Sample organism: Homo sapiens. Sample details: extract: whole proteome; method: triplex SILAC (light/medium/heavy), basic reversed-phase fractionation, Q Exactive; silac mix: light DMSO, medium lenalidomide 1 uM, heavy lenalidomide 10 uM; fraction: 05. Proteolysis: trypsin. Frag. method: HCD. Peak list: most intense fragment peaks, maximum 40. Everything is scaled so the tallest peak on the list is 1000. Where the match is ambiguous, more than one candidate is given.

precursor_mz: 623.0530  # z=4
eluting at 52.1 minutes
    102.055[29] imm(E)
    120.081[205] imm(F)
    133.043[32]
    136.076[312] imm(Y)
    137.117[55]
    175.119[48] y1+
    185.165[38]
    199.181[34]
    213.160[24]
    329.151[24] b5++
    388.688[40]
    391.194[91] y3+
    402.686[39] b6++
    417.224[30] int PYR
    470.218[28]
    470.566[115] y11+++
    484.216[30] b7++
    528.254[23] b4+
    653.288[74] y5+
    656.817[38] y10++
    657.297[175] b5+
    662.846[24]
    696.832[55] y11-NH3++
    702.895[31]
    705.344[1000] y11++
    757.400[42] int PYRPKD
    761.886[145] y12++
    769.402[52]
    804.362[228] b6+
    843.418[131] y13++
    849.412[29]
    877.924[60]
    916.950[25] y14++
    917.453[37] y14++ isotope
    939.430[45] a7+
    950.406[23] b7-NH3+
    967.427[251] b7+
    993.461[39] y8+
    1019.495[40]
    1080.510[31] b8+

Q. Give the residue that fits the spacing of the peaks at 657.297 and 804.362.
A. The interval measures 147.065 and matches phenylalanine (F), residue mass 147.068.

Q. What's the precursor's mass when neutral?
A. Applying (m/z − 1.00728) × 4 yields 2488.183 Da.

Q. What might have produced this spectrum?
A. QRDQEFYIPYRPKDFDSER, firm, 99%